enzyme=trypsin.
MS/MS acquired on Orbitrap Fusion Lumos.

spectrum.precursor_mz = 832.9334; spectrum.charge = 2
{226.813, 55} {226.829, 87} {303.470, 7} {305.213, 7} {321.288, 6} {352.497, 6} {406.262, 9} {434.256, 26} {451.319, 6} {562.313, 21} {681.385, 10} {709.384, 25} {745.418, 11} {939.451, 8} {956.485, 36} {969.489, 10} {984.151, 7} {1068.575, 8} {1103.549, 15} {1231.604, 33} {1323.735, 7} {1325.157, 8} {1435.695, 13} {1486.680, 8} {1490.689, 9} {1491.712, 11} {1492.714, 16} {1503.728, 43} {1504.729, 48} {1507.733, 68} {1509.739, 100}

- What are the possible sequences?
  1) (tmtpro)-EQFPYVGTTYR	99%

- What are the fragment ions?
  305.213  tag ion
406.262  a1
434.256  b1
562.313  b2
681.385  a3
709.384  b3
939.451  y8-NH3
956.485  y8
969.489  b5
1068.575  b6
1103.549  y9
1231.604  y10